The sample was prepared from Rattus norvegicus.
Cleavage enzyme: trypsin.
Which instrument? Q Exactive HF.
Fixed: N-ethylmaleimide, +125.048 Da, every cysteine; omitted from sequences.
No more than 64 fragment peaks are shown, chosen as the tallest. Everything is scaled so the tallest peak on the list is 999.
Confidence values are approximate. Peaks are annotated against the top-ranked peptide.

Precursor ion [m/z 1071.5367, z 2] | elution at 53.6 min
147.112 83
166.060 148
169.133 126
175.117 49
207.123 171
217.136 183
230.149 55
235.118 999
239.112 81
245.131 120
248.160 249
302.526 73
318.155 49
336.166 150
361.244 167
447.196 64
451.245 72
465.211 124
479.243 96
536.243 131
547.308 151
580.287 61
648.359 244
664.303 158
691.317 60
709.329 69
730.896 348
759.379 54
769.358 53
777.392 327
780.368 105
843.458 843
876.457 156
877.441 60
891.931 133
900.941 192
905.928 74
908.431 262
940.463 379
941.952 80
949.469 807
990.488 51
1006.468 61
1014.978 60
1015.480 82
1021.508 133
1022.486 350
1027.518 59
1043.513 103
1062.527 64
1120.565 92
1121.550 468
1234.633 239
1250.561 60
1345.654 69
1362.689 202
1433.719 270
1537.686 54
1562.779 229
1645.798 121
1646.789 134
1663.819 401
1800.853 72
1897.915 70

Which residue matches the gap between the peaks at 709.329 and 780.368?
The gap equals 71.039 and corresponds to alanine (A), which has a residue mass of 71.037.

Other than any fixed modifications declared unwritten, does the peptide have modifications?
No.

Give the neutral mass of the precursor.
Evaluating 2 × (m/z − 1.00728) gives 2141.059 Da.

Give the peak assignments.
- internal PH, 235.118
- y17++, 949.469
- y10, 1121.550
- y15, 1663.819
- y17-H2O++, 940.463
- y9, 1022.486
- y7, 777.392
- y13, 1433.719
- b8, 908.431
- y2, 248.160
- y6, 648.359
- b11, 1234.633
- y14, 1562.779
- y12, 1362.689
- y16++, 900.941
- a2, 217.136
- internal PH-CO, 207.123
- y3, 361.244
- internal PHTEAQ, 664.303
- y5, 547.308
- internal PHT, 336.166
- y15-NH3, 1646.789
- b9, 1021.508
- y16-H2O++, 891.931
- internal PHTEA, 536.243
- internal PHTE, 465.211
- y15-H2O, 1645.798
- b2, 245.131
- b7, 780.368
- b4, 479.243
- b10, 1120.565
- y1, 147.112
- y18++ isotope, 1015.480
- internal HT, 239.112
- y16, 1800.853
- a4, 451.245
- y17, 1897.915
- y12-NH3, 1345.654
- b6, 709.329
- parent-H2O++, 1062.527
- b5, 580.287
- y18-NH3++, 1006.468
- y18++, 1014.978
- b6-H2O, 691.317
- y2-H2O, 230.149
- y7-H2O, 759.379
- internal PHT-H2O, 318.155

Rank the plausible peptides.
IMPHTEAQIVNMETGELTK
Probability correct: 99%

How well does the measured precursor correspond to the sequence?
A theoretical m/z of 1071.5321 puts the error at +4.3 ppm.